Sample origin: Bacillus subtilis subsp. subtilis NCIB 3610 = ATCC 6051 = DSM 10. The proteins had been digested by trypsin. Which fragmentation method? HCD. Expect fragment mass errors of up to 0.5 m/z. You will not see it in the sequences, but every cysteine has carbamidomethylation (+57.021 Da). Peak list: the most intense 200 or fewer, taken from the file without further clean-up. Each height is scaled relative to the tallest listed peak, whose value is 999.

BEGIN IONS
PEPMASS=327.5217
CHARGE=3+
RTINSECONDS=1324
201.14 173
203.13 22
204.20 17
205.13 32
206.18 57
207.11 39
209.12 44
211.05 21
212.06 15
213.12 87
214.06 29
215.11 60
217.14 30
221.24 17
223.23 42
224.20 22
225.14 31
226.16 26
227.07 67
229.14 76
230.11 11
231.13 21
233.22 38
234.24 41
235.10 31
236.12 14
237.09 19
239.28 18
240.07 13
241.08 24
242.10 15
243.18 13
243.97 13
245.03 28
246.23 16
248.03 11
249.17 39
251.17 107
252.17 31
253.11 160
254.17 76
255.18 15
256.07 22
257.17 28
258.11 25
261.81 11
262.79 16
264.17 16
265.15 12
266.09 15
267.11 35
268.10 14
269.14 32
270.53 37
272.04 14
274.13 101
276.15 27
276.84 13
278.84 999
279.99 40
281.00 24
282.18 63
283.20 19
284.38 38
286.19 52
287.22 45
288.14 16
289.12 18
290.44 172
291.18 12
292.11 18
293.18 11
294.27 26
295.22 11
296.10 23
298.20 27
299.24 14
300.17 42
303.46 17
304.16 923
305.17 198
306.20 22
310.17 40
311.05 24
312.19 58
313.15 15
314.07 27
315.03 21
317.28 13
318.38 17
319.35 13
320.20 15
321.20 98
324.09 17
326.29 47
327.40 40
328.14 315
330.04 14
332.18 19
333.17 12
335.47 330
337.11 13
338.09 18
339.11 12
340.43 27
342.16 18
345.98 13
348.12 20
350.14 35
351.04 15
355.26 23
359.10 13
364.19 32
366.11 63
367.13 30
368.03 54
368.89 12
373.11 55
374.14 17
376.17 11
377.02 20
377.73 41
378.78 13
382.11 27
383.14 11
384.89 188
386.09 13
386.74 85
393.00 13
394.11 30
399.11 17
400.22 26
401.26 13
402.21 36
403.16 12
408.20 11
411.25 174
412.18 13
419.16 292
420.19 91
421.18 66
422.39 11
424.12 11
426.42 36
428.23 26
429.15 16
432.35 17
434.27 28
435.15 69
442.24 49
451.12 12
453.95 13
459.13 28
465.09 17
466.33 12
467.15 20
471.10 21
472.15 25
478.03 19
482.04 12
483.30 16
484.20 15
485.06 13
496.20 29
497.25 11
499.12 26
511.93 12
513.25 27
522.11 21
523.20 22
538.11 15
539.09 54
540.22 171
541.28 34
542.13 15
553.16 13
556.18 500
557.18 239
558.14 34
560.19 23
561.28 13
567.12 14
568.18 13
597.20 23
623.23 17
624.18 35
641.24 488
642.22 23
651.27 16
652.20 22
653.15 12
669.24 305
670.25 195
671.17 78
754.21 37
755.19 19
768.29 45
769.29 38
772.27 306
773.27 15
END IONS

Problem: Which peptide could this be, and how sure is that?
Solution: IVVIHDER (0.99)

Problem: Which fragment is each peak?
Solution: y2+ at 304.16, y3+ at 419.16, y4+ at 556.18, y4++ at 278.84, y5+ at 669.24, y5++ at 335.47, y6++ at 384.89, b2+ at 213.12, b3+ at 312.19, y3+ 13C at 420.19, y4+ 13C at 557.18

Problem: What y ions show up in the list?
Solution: y2, y3, y4, y5 and y6.

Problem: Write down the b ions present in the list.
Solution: b2 and b3.

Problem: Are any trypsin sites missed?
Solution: Missed cleavages: none.